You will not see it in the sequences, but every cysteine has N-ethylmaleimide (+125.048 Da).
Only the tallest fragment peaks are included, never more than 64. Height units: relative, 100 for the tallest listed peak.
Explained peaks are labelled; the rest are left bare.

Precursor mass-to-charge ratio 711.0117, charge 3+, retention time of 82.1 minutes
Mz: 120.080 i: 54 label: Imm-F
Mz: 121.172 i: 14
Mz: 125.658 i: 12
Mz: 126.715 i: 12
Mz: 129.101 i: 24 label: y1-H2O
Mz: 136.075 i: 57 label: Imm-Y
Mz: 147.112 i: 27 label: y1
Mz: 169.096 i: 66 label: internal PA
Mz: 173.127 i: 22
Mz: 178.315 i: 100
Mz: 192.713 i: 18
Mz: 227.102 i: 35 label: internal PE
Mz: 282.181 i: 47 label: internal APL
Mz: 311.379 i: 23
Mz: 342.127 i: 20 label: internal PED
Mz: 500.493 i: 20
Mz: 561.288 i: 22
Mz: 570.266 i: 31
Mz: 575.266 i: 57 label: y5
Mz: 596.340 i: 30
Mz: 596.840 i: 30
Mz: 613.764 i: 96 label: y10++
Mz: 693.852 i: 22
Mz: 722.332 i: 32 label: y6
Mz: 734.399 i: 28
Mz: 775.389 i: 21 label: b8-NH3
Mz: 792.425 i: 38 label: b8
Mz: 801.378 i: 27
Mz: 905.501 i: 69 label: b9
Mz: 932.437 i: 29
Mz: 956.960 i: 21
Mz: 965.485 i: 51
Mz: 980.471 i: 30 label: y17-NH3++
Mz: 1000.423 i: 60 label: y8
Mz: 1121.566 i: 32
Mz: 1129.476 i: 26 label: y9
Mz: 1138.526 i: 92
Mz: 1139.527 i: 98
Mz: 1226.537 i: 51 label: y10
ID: GPAPLNLEIPEYDFPEDSK, 0.90
Modifications: none
Theoretical neutral mass: 2130.0157 Da
Bonds covered: 7 of 18
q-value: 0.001
Measured neutral mass: 2130.013 Da
Order not fixed by the main ion series: G1-E8, Y12-D13, P15-S18

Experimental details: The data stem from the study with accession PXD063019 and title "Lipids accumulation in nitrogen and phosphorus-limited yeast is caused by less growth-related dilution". The study's record names Yarrowia lipolytica and Rhodotorula toruloides. Sample details: strain: IFO0880; material: cells; method: label-free data-dependent acquisition, Orbitrap Fusion Lumos. Cleaved with trypsin. Method used for fragmentation: HCD.